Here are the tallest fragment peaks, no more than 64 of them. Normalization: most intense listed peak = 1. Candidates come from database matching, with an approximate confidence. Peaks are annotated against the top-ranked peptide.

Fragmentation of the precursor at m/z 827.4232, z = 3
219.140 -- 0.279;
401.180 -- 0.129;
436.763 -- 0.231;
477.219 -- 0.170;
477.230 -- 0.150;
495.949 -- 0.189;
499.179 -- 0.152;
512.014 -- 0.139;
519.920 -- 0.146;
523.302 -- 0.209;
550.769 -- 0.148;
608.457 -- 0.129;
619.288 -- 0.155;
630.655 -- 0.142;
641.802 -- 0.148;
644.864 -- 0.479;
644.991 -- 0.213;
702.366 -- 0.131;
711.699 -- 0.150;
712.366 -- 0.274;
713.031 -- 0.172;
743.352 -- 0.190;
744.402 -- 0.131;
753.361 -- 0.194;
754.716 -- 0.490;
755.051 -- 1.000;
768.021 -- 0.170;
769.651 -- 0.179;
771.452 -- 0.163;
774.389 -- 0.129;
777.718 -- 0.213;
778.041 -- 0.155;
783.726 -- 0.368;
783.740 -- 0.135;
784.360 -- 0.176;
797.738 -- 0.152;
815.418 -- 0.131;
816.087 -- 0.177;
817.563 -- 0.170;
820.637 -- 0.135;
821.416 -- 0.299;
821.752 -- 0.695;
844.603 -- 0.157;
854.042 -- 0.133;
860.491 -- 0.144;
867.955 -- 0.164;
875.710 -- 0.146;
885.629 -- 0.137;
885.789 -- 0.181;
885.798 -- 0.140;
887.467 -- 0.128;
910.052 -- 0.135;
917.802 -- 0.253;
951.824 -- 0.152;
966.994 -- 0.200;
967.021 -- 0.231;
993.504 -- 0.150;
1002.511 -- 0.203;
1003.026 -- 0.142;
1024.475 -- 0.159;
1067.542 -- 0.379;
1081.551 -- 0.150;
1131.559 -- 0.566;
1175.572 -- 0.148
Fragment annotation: 821.752 = precursor-NH3+++, 1131.559 = b22++, 644.864 = b12++, 821.416 = precursor-H2O+++, 1002.511 = b20++, 966.994 = b19++, 477.219 = y4, 619.288 = y6, 993.504 = b20-H2O++, 1081.551 = y21-NH3++, 783.740 = y23+++
Best hit: MLGQKGRLSFGIKGGSDEAAEESL, 60%
Neutral mass: 2479.248 Da

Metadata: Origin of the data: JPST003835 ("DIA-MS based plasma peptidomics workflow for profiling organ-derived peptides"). The sample comes from Mus musculus. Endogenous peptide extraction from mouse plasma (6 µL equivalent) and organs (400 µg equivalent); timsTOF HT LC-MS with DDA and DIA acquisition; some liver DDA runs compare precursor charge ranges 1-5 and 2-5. Experimental condition: material: muscle; extract: endogenous peptide extract. No digest: the peptides were measured without adding a protease. For these measurements the instrument was timsTOF HT.